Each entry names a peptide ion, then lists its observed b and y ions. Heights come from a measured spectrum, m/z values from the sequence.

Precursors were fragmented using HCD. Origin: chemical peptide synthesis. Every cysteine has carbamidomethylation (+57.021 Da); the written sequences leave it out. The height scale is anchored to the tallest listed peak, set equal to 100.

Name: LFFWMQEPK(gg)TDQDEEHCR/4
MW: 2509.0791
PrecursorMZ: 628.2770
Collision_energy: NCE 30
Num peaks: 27
175.119 5 y1
236.608 5 y3++
261.160 28 b2
335.150 11 y2
365.650 1 y5++
408.228 4 b3
472.209 10 y3
487.193 4 y7++
510.220 23 y11+++
544.707 2 y8++
595.231 9 y9++
601.251 7 y4
639.600 6 y14+++
701.627 6 y15+++
716.299 6 y10++
730.294 9 y5
750.649 3 y16+++
764.826 100 y11++
845.321 7 y6
853.407 2 b6
893.376 13 y13++
958.897 34 y14++
973.379 5 y7
1051.936 6 y15++
1088.406 5 y8
1189.454 9 y9
1528.645 3 y11

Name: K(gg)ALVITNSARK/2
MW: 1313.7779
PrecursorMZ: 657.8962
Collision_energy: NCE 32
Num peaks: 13
147.113 4 y1
314.182 26 b2
427.266 46 b3
461.283 5 y4
501.309 5 y9++
526.335 25 b4
575.326 11 y5
639.419 11 b5
676.374 54 y6
789.458 96 y7
888.526 72 y8
1001.610 100 y9
1072.647 25 y10

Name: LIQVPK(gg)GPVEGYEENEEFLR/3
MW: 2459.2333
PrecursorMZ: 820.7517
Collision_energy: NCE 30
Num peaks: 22
175.119 5 y1
227.175 13 b2
288.203 2 y2
355.234 35 b3
435.271 4 y3
454.302 7 b4
564.314 6 y4
693.357 4 y5
805.870 2 y13++
807.400 10 y6
834.381 2 y14++
936.442 13 y7
955.450 4 y15++
1003.976 100 y16++
1053.510 13 y17++
1065.485 11 y8
1117.540 2 y18++
1228.548 3 y9
1285.570 10 y10
1414.612 6 y11
1610.733 3 y13
1667.755 7 y14

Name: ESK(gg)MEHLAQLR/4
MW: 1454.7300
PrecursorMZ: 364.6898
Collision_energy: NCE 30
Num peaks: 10
175.119 87 y1
288.203 49 y2
369.224 40 y6++
416.262 23 y3
433.746 12 y7++
487.299 100 y4
499.266 26 y8++
600.383 72 y5
737.442 16 y6
866.484 18 y7

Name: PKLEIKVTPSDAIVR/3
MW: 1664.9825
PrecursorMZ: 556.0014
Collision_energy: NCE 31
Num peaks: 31
175.119 13 y1
226.155 51 b2
274.187 4 y2
339.239 16 b3
355.234 8 b6++
379.214 85 y7++
387.271 5 y3
404.768 17 b7++
429.738 21 y8++
455.292 27 b8++
458.309 21 y4
468.282 11 b4
503.818 3 b9++
543.319 17 y10++
547.334 3 b10++
573.336 15 y5
581.366 16 b5
599.861 19 y11++
604.848 3 b11++
640.366 3 b12++
660.367 25 y6
664.383 13 y12++
709.461 9 b6
720.925 59 y13++
757.420 100 y7
784.972 20 y14++
808.529 7 b7
858.468 37 y8
909.577 9 b8
957.536 21 y9
1085.631 5 y10

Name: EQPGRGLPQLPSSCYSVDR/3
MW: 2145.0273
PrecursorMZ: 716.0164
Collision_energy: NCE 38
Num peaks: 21
175.119 39 y1
258.108 15 b2
290.146 4 y2
389.214 3 y3
418.225 4 b8++
476.246 11 y4
535.732 11 y9++
568.284 1 b5
625.305 1 b6
639.310 15 y5
738.389 12 b7
799.340 11 y6
835.442 4 b8
886.372 25 y7
944.970 39 y17++
963.501 26 b9
973.404 40 y8
1070.457 100 y9
1076.585 10 b10
1183.541 7 y10
1408.653 4 y12